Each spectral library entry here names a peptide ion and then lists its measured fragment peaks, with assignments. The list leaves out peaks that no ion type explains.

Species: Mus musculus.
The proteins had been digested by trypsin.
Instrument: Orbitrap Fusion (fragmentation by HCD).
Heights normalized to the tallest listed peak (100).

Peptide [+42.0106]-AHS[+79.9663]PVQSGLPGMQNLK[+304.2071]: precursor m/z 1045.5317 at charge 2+
110.071 20 immonium H
183.149 8 LP-CO internal
211.144 8 LP internal
251.114 21 b2
305.064 6 HS[+79.9663] internal
305.215 7 whole tag
320.136 45 b3-H3PO4
417.189 8 b4-H3PO4
418.113 33 b3
451.320 35 y1
516.258 8 b5-H3PO4
564.404 14 y2
586.243 11 a5
614.234 17 b5
641.308 5 PGMQNL internal
644.317 13 b6-H3PO4
678.446 18 y3
731.349 5 b7-H3PO4
742.294 11 b6
789.479 5 y4-NH3
806.502 12 y4
811.314 5 b7-H2O
868.330 7 b8-H2O
886.347 7 b8
901.455 20 b9-H3PO4
937.543 6 y5
940.012 11 y15-H3PO4++
971.438 6 a9
994.563 7 y6
996.537 35 prec-H3PO4++
999.428 10 b9
1074.599 11 y7-NH3
1091.622 100 y7
1261.727 13 y9
1348.761 17 y10
1459.802 5 y11-NH3
1672.931 8 y13
Chance of being right: 0.99

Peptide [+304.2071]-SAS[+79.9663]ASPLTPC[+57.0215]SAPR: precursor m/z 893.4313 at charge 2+
255.145 4 y2-NH3
272.172 6 y2
305.216 10 whole tag
392.248 9 b1
463.286 5 b2
532.307 7 b3-H3PO4
603.345 5 b4-H3PO4
687.325 13 y6
690.376 9 b5-H3PO4
844.442 75 prec-H3PO4++
844.945 100 prec-H3PO4++ isotope
884.424 3 prec-H2O++
998.509 15 y9
1001.562 5 b8-H3PO4
1085.539 5 y10
1156.585 5 y11
1225.611 4 y12-H3PO4
1296.630 4 y13-H3PO4
Chance of being right: 0.99

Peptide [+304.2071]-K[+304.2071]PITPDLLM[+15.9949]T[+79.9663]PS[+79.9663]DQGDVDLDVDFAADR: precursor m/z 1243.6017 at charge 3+
175.119 33 y1
305.215 23 whole tag
361.184 17 y3
432.222 15 y4
524.854 33 b4++
579.289 49 y5
630.895 42 b6++
687.438 43 b7++
694.318 24 y6
737.519 100 b1
743.978 20 b8++
793.390 34 y7
859.016 21 b10-H3PO4++
859.517 26 b10-H3PO4++ isotope
1021.497 37 y9
1048.698 22 b4
1136.519 21 y10
1235.587 32 y11
1260.784 21 b6
1373.859 14 b7
1407.637 18 y13
1408.649 23 y13 isotope
1486.951 17 b8
1816.808 20 y17-H3PO4
Chance of being right: 0.99

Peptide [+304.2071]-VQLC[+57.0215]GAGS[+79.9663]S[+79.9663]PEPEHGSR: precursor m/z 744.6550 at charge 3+
110.071 18 immonium H
175.119 19 y1
305.215 19 whole tag
319.173 23 y3
341.668 22 y6++
404.283 31 b1
456.231 28 y4
532.342 82 b2
645.425 41 b3
682.326 100 y6
862.480 19 b5
908.424 23 y8
933.515 27 b6
990.542 15 b7
Chance of being right: 0.99